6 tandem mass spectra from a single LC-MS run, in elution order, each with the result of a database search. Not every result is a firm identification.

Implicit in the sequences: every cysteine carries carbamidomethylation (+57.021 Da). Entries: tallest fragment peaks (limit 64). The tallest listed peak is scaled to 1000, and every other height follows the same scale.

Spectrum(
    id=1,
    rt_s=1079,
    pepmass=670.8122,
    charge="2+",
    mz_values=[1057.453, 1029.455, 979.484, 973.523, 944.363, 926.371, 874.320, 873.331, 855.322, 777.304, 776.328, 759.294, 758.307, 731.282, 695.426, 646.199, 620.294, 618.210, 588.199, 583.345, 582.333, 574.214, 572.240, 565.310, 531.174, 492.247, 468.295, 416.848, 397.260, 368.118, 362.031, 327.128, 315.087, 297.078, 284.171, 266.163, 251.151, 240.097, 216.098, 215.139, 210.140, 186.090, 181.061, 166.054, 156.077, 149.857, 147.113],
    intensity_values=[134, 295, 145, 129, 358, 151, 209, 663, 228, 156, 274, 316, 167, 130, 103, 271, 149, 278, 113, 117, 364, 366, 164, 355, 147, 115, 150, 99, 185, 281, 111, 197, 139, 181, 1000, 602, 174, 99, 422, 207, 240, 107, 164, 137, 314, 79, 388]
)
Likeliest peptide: no peptide assigned
Measured neutral mass: 1339.610 Da

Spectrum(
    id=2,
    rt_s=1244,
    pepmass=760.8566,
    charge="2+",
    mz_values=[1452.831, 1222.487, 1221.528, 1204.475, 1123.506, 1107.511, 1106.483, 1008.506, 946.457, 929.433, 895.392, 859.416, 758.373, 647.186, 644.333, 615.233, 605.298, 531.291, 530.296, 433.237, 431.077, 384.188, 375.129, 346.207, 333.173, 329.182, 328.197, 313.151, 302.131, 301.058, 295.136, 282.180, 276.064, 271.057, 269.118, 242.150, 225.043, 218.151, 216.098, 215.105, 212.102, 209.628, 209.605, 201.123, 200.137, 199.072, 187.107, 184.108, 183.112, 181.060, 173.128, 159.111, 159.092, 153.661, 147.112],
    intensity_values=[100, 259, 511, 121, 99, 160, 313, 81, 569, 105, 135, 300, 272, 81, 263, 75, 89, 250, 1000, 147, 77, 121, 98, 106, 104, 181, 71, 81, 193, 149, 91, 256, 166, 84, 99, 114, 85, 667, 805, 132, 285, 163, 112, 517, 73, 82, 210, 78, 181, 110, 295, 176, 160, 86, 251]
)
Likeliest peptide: LSVDCSTNNPSQAK
Reliability: very high
Precursor mass error: +3.3 ppm; Matched intensity: 74%; Measured neutral mass: 1519.699 Da
Annotation: 147.112 y1+ | 159.111 internal SV-CO | 173.128 a2+ | 183.112 b2-H2O+ | 184.108 internal NP-CO | 187.107 internal SV | 200.137 y2-H2O+ | 201.123 b2+ | 212.102 internal NP | 216.098 internal TN | 218.151 y2+ | 276.064 internal DC | 282.180 b3-H2O+ | 302.131 internal SVD | 313.151 internal PSQ | 328.197 y3-H2O+ | 329.182 y3-NH3+ | 346.207 y3+ | 375.129 internal VDC | 384.188 internal PSQA | 433.237 y4+ | 530.296 y5+ | 644.333 y6+ | 758.373 y7+ | 859.416 y8+ | 929.433 y9-NH3+ | 946.457 y9+ | 1106.483 y10+ | 1204.475 y11-NH3+ | 1221.528 y11+

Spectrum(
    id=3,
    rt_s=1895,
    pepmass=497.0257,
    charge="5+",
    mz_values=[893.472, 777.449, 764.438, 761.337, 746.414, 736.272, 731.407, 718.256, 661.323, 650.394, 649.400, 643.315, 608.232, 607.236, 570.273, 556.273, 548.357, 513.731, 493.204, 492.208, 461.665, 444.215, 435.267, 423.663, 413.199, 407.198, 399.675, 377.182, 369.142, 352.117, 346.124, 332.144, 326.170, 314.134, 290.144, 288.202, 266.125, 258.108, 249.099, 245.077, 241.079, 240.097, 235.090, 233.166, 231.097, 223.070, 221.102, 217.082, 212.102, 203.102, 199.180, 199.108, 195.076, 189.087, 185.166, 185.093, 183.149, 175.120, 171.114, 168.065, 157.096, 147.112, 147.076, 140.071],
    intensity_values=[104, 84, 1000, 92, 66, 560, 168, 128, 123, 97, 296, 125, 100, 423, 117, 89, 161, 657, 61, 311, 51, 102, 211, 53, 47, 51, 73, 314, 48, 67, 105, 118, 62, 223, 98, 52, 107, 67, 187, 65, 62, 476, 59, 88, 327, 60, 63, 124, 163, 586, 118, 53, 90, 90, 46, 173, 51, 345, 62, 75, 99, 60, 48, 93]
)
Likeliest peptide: HQHGSHGGLDIVIIEQEDDSDR with an aluminium ion in place of three protons (+23.958 Da); the site is not settled
Reliability: low
Measured neutral mass: 2480.092 Da
Annotation: 175.120 y1+ | 249.099 b2-NH3+ | 266.125 b2+ | 290.144 y2+ | 377.182 y3+ | 399.675 b8++ | 423.663 y7-H2O++ | 492.208 y4+ | 513.731 b10++ | 570.273 b11++ | 607.236 y5+ | 736.272 y6+

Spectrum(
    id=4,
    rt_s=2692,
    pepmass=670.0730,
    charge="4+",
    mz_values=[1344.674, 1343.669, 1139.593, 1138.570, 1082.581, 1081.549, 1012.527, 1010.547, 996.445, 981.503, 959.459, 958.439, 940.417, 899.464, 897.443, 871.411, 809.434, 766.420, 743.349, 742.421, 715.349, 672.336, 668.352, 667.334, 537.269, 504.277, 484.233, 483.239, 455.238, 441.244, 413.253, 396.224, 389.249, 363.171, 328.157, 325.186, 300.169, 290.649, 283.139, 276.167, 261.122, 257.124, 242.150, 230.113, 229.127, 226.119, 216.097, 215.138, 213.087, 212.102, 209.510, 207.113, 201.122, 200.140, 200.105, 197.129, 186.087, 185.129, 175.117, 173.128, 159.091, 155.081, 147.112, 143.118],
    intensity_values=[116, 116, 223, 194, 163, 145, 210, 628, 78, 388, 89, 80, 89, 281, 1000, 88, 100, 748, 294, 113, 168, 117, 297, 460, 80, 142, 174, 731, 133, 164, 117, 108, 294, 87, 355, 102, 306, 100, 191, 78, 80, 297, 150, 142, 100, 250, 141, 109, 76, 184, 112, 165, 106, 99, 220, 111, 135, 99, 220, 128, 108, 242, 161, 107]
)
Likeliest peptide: RYYPYQSFQTPQHPSFLFQDK
Reliability: high
Precursor mass error: -4.9 ppm; Matched intensity: 21%; Measured neutral mass: 2676.263 Da
Annotation: 147.112 y1+ | 290.649 b4++ | 363.171 b5-H2O++ | 455.238 a3+ | 483.239 b3+ | 537.269 y4+ | 672.336 y11++ | 743.349 b5+ | 871.411 b6+ | 940.417 b7-H2O+ | 958.439 b7+ | 959.459 y16-NH3++ | 981.503 y8+ | 1343.669 y11+ | 1344.674 y11+ isotope

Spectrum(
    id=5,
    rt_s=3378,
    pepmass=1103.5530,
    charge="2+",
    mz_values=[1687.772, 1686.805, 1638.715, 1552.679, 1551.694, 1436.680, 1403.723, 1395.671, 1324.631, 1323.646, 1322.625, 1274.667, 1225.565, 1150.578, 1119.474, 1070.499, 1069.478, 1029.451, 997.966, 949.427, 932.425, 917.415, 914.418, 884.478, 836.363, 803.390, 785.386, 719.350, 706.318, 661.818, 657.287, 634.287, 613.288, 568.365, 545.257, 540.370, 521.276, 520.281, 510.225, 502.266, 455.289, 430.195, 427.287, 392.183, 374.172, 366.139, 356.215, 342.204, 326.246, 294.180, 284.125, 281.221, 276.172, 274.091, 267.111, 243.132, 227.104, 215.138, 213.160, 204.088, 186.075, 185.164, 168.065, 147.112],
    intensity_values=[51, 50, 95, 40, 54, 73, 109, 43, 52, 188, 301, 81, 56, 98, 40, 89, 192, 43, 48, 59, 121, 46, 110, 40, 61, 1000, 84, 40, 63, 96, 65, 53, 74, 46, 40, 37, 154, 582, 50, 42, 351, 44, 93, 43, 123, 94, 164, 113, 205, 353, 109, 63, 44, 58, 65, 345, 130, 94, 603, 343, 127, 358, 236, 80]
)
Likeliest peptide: LVIELSDNPGVHEPGEPEFK
Reliability: very high
Precursor mass error: -1.8 ppm; Matched intensity: 70%; Measured neutral mass: 2205.091 Da
Annotation: 147.112 y1+ | 185.164 a2+ | 213.160 b2+ | 215.138 internal IE-CO | 243.132 internal IE | 284.125 internal EPG | 294.180 y2+ | 326.246 b3+ | 356.215 internal IEL | 374.172 internal PEF | 427.287 a4+ | 455.289 b4+ | 502.266 y4-H2O+ | 520.281 y4+ | 540.370 a5+ | 568.365 b5+ | 613.288 y11++ | 657.287 internal PGEPEF | 661.818 y12++ | 785.386 y7-H2O+ | 803.390 y7+ | 884.478 b8+ | 914.418 y8-H2O+ | 932.425 y8+ | 1069.478 y9+ | 1225.565 y11+ | 1274.667 b12+ | 1322.625 y12+ | 1403.723 b13+ | 1436.680 y13+ | 1551.694 y14+ | 1638.715 y15+ | 1686.805 b16+

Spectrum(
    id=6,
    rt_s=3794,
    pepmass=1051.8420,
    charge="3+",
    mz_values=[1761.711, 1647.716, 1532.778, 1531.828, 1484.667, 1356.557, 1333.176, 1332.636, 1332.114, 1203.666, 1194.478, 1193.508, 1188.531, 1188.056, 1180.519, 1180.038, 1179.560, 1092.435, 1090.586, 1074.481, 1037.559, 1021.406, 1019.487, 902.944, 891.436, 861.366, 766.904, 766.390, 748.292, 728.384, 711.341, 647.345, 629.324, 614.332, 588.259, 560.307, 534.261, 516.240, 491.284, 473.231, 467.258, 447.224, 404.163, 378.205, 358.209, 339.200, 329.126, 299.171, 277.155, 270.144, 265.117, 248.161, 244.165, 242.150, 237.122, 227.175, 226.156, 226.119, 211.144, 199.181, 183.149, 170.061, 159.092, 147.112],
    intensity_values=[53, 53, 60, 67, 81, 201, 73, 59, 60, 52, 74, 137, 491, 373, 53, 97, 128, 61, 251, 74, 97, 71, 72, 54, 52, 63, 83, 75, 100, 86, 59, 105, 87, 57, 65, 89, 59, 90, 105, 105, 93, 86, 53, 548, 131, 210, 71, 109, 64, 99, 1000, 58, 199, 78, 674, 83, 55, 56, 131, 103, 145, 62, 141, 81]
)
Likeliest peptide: TYLISSIPLQGAFNYKYTACLCDDNPK with an M+1 precursor
Reliability: low
Alternative assignments: TYLISSIPLQGAFN[Deamidated]YKYTACLCDDNPK (very low); TYLISSIPLQ[Deamidated]GAFNYKYTACLCDDNPK (very low)
Measured neutral mass: 3152.504 Da (M+1 peak)
Annotation (first sequence): 147.112 y1+ | 183.149 internal IP-CO | 199.181 internal LI-CO | 211.144 internal IP | 226.156 y2-H2O+ | 227.175 internal LI | 237.122 y4++ | 242.150 internal LQ | 244.165 y2+ | 265.117 b2+ | 277.155 internal YL | 299.171 internal LQG | 339.200 internal PLQ | 358.209 y3+ | 378.205 b3+ | 467.258 internal PLQGA | 473.231 y4+ | 491.284 b4+ | 560.307 b5-H2O+ | 588.259 y5+ | 614.332 internal PLQGAF | 647.345 b6-H2O+ | 748.292 y6+ | 861.366 y7+ | 1021.406 y8+ | 1074.481 y18-NH3++ | 1092.435 y9+ | 1188.056 y20++ | 1193.508 y10+ | 1332.114 b23-NH3++ | 1356.557 y11+ | 1484.667 y12+ | 1647.716 y13+

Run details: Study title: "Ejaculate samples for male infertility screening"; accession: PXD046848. Species of origin: Homo sapiens. The study compares the proteome of whole ejaculate with the proteomes of seminal plasma and spermatozoa separated from the same ejaculate. The aim is to judge whether ejaculate can serve as a simple specimen for protein markers of male fertility. Semen came from three healthy normozoospermic fertile donors; each fraction was measured by label-free shotgun proteomics with technical replicate injections. The sample: material: seminal plasma; clinical group: healthy normozoospermic fertile. The digesting enzyme was trypsin. The spectra were recorded on Q Exactive HF.